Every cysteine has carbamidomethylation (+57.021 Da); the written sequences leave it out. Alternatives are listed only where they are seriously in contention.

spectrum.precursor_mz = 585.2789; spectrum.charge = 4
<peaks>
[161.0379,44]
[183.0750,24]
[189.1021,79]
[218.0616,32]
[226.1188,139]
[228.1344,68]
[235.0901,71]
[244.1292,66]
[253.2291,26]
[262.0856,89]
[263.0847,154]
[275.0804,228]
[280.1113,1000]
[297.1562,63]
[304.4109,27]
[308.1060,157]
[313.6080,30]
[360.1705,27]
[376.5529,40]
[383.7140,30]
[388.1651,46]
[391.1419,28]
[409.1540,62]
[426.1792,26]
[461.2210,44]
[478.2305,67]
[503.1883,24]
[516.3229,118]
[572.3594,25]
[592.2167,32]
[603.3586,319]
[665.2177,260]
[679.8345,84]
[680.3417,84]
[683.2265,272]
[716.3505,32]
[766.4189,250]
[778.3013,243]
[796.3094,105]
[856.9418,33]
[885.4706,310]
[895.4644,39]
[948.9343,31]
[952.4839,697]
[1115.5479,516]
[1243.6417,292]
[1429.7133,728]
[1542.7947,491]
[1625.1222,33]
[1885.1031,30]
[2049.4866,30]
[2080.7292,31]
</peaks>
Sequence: CFTCGGLIADKYGEYSNRVK, probability 0.99
PTMs: only the fixed ones; Molecular formula: C101H156N28O32S2; Explained intensity: 86%; Bond coverage: 15 of 19; Measured neutral mass: 2337.086 Da; Order not fixed by the main ion series: C1-F2, N17-K20
What each peak is: y4 at 516.32; y5 at 603.36; y6 at 766.42; y6++ at 383.71; y7 at 895.46; y8 at 952.48; y9 at 1115.55; y10 at 1243.64; y11++ at 679.83; y12 at 1429.71; y13 at 1542.79; y15++ at 856.94; y16++ at 885.47; b2 at 308.11; b3 at 409.15; b6 at 683.23; b7 at 796.31; b3-H2O at 391.14; b6-H2O at 665.22; b7-H2O at 778.30; a2 at 280.11; int GGL at 228.13; int DK at 244.13; int TC at 262.09; int CGG at 275.08; int CGGL at 388.17; int ADKY at 478.23; y11++ 13C at 680.34

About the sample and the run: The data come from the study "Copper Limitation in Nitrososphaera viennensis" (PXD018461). The sample comes from Nitrososphaera viennensis EN76. Sample conditions: strain: EN76; material: cells; treatment: copper limitation (TETA chelator); time: 13 days; extract: TRIzol protein extract. Proteins were subjected to digestion with trypsin. Analysis was carried out on Q Exactive Plus. Fragment peaks have been charge-reduced to 1+ wherever their charge could be determined.